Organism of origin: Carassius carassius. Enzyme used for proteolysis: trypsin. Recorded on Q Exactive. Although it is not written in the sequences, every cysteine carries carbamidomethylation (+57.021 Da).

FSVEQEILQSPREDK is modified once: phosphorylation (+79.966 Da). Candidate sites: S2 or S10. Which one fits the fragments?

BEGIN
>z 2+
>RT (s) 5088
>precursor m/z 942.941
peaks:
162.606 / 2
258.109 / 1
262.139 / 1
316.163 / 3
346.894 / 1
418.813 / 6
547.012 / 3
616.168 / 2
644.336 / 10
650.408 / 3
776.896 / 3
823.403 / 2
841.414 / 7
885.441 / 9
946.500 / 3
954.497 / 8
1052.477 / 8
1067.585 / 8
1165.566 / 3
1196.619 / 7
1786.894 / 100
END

With the modification at S10, the peptide reads FSVEQEILQS(ph)PREDK. The modification must be on S10, not on S2, to fit b8 at 946.500, y8 at 1052.477 and y9 at 1165.566.

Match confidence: 99%
Peak identities:
- y2, 262.139
- y5, 644.336
- y8, 1052.477
- y9, 1165.566
- b8, 946.500
- y7-H3PO4, 841.414
- y8-H3PO4, 954.497
- y9-H3PO4, 1067.585
- y10-H3PO4, 1196.619
- y13-H3PO4^2, 776.896
- b3-H2O, 316.163